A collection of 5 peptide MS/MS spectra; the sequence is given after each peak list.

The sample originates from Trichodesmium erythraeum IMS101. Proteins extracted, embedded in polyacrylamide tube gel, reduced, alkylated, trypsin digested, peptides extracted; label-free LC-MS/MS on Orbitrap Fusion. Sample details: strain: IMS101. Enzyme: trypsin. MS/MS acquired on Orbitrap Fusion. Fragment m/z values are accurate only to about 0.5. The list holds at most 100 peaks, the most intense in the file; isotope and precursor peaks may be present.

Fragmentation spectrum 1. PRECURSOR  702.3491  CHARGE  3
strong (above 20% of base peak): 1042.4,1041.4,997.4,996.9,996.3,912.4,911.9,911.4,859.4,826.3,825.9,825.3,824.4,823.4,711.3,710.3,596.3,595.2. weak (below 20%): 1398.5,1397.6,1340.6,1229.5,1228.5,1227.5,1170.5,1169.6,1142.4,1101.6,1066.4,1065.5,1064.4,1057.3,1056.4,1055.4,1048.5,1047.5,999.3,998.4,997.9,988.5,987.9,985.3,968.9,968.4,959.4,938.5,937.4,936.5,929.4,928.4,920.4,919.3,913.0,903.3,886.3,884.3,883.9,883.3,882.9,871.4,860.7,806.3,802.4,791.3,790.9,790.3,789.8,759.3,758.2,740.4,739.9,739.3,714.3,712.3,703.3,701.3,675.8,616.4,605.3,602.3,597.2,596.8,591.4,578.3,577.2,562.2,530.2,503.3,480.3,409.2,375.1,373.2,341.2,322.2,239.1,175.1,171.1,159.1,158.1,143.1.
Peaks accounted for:
175.1	y1 +R
322.2	y2 +F
409.2	y3 +S
595.2	y4 +W
710.3	y5 +D
823.4	y6 +L
936.5	y7 +I
1064.4	y8 +Q
739.3	y11++ +LYD[Cation:Na]
790.3	y12++ +T
825.3	y13++ +A
882.9	y14++ +D
911.9	y15++ +G
968.4	y16++ +I
996.9	y17++ +G
171.1	b2 +IG
341.2	b4 +IG
1041.4	b10
1169.6	b11 +Q
158.1	y1-NH3
578.3	y4-NH3
806.3	y6-NH3
1047.5	y8-NH3
159.1	imm(W)
596.3	y4 M+1
824.4	y6 M+1
1048.5	y8-NH3 M+1
Ranked matches:
  IGIGDATLYDQILDWSFR, carrying a sodium ion in place of a proton (+21.982 Da) at an undetermined site, fairly confident
Organism: Trichodesmium erythraeum
Observed mass: 2104.025 Da

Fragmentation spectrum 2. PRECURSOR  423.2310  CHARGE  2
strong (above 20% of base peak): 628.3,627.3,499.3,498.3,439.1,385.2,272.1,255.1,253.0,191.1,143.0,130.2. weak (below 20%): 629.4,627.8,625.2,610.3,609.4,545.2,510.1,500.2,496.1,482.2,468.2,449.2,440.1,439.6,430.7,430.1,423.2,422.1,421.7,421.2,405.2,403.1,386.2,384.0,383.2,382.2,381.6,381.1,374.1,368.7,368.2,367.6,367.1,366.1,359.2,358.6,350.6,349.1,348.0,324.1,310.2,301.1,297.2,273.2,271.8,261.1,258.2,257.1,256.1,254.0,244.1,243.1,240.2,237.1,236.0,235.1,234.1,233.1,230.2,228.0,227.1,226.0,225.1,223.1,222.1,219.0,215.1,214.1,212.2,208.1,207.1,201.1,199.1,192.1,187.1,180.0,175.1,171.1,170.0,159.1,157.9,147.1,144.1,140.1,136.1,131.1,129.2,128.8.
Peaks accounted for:
175.1	y1 +R
272.1	y2 +P
385.2	y3 +I
498.3	y4 +L
627.3	y5 +E
219.0	b2 +SM
348.0	b3 +E
255.1	y2-NH3
368.2	y3-NH3
609.4	y5-H2O
201.1	b2-H2O
191.1	a2
386.2	y3 M+1
499.3	y4 M+1
Ranked matches:
  SMELIPR, confident
Explained intensity: 39%
Organism: Trichodesmium erythraeum
Observed mass: 844.447 Da

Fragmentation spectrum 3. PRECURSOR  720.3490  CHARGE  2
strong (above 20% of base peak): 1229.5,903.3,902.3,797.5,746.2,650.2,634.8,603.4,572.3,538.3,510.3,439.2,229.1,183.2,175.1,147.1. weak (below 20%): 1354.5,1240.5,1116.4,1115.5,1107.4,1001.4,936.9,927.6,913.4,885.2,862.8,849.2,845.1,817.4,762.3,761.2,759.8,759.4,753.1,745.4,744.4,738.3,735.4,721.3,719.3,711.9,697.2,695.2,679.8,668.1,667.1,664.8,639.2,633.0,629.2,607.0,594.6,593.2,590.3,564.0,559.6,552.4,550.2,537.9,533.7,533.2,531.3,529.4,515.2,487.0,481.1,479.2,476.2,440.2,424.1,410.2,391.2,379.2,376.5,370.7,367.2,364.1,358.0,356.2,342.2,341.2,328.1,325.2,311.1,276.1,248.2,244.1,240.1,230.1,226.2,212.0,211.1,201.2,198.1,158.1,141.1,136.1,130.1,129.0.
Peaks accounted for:
175.1	y1 +R
744.4	y6
902.3	y8 +GT
1001.4	y9 +V
1115.5	y10 +N
1229.5	y11 +N
211.1	b2 +PI
325.2	b3 +N
439.2	b4 +N
538.3	b5 +V
183.2	a2
510.3	a5
136.1	imm(Y)
903.3	y8 M+1
1116.4	y10 M+1
Ranked matches:
  PINNVGTGYSFDR, confident
Explained intensity: 27%
Organism: Trichodesmium erythraeum
Observed mass: 1438.683 Da

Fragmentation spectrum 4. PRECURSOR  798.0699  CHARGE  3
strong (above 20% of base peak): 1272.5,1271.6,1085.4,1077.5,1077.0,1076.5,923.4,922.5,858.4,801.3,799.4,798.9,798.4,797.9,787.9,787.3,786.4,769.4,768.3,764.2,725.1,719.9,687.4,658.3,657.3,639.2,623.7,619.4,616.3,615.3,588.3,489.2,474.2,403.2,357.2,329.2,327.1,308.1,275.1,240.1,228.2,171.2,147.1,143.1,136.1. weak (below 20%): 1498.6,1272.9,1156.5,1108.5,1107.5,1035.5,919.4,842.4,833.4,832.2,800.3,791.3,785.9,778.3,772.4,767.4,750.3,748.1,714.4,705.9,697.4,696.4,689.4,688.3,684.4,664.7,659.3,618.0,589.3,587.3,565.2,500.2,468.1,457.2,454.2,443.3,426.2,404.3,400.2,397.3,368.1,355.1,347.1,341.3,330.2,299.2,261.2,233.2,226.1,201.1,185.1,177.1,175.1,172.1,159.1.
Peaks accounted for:
147.1	y1 +K
275.1	y3 +AG
657.3	y7
329.2	y7++
922.5	y9 +HQ
1085.4	y10 +Y
1156.5	y11 +A
1271.6	y12 +N[Deamidated]
1498.6	y14 +NI
750.3	y14++
171.2	b2 +AV
228.2	b3 +G
357.2	b4-H2O
143.1	a2
767.4	y8-H2O or a8
136.1	imm(Y)
658.3	y7 M+1
Ranked matches:
  AVGFYGSLVNIN[Deamidated]AYHQPGVEAGK, fairly confident
Explained intensity: 24%
Organism: Trichodesmium erythraeum
Observed mass: 2391.188 Da

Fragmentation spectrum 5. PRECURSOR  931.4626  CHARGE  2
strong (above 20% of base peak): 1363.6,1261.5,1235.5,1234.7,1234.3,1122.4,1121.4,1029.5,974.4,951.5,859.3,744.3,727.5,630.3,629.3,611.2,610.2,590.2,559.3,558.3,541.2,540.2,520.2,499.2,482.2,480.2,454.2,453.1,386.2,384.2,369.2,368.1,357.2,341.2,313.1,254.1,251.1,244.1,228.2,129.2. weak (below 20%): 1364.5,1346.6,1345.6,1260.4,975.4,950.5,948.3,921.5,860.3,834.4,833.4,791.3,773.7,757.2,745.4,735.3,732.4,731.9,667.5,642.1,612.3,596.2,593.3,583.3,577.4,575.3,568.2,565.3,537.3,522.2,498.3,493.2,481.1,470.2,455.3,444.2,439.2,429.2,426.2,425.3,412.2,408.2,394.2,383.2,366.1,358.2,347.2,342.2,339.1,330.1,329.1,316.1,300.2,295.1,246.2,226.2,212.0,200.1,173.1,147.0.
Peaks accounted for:
147.0	y1 +K
246.2	y2 +V
347.2	y3 +T
558.3	y5 +PN
629.3	y6 +A
744.3	y7 +D
859.3	y8 +N[Deamidated]
974.4	y9 +D
1121.4	y10 +F
1363.6	y12 +EL
386.2	b4
499.2	b5 +L
228.2	y2-H2O
329.1	y3-H2O
330.1	y3-NH3
444.2	y4-NH3
540.2	y5-H2O
541.2	y5-NH3
1345.6	y12-H2O
254.1	b3-H2O
368.1	b4-H2O
482.2	b5-NH3
610.2	b6-H2O
611.2	b6-NH3
244.1	a3
559.3	y5 M+1
630.3	y6 M+1
745.4	y7 M+1
860.3	y8 M+1
975.4	y9 M+1
1122.4	y10 M+1
1364.5	y12 M+1
Ranked matches:
  GTINLELFDN[Deamidated]DAPNTVK, fairly confident
Explained intensity: 45%
Organism: Trichodesmium erythraeum
Observed mass: 1860.911 Da